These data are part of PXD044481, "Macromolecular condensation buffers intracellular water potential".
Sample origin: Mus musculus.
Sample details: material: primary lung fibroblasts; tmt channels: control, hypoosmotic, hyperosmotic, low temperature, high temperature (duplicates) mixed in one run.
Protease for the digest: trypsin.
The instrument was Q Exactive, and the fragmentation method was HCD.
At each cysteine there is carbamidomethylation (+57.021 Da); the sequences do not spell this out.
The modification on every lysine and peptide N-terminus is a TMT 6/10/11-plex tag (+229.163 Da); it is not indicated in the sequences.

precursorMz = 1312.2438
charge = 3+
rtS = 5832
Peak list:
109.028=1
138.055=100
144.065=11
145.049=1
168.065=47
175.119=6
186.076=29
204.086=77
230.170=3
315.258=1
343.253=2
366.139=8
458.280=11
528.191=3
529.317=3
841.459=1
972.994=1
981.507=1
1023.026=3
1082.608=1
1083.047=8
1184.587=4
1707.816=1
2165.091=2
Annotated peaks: 175.12 y1, 343.25 b1, 458.28 b2, 529.32 b3, 841.46 b6, 1082.61 b8, 315.26 a1, 138.06 HexNAc fragment, 144.07 HexNAc fragment, 168.07 HexNAc-2H2O, 186.08 HexNAc-H2O, 204.09 HexNAc, 366.14 HexHexNAc, 528.19 Hex2HexNAc, 981.51 Y0++, 1083.05 Y1++, 1184.59 Y2++, 2165.09 Y1, 230.17 intact tag
Candidates, best first:
* LDAPTNLQFVNETDR carrying about 1972 Da of N-glycan of unsettled composition, taking the precursor as the M+1 isotope peak, 0.90
Measured neutral mass: 3933.710 Da